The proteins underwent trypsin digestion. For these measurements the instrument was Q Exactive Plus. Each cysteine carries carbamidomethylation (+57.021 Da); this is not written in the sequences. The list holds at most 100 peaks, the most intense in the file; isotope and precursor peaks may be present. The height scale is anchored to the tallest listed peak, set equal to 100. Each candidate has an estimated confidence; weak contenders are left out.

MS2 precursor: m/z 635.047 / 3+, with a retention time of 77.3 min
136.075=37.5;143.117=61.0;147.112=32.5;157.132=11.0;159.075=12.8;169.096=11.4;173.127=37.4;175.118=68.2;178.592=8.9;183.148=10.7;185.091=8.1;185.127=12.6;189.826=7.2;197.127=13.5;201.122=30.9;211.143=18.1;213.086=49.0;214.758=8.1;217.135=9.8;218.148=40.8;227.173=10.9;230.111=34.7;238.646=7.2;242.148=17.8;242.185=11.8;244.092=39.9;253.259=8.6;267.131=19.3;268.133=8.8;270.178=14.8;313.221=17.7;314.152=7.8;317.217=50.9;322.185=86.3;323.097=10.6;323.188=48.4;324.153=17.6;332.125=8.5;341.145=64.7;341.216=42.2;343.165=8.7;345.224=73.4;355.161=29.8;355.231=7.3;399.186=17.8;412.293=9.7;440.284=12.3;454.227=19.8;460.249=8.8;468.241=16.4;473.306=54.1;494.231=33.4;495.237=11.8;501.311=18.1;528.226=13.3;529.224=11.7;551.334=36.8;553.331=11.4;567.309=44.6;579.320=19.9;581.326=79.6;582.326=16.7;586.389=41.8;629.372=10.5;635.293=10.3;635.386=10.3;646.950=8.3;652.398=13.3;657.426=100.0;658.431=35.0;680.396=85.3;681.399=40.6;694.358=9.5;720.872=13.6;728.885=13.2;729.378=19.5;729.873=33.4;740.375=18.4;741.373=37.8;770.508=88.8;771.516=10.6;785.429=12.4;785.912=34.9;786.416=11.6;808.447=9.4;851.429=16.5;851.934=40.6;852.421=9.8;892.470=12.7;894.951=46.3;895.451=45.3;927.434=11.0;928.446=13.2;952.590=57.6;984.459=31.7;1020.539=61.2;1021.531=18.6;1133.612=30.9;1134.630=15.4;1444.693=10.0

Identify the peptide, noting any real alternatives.
VPAGELLPDQLIALGVVAK
Estimated probability: 0.99

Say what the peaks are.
[(657.43, "y7"), (770.51, "y8"), (680.40, "b7"), (581.33, "internal-PAGELL"), (341.15, "internal-PDQ"), (1020.54, "b10"), (473.31, "y5"), (317.22, "y3"), (567.31, "b6"), (341.22, "internal-ALGV"), (586.39, "y6"), (218.15, "y2"), (681.40, "b7 isotope"), (658.43, "y7 isotope"), (147.11, "y1"), (201.12, "y2-NH3"), (1133.61, "b11"), (355.16, "internal-PAGE"), (454.23, "b5"), (242.15, "internal-ALG"), (582.33, "internal-PAGELL isotope"), (468.24, "internal-PAGEL"), (270.18, "internal-LGV"), (197.13, "b2"), (652.40, "a7"), (892.47, "b9"), (771.52, "y8 isotope"), (629.37, "prec-NH3+++"), (355.23, "internal-QLI")]

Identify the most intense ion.
The peak at m/z 657.426 belongs to y7, i.e. the last 7 residues (ALGVVAK), charge 1+.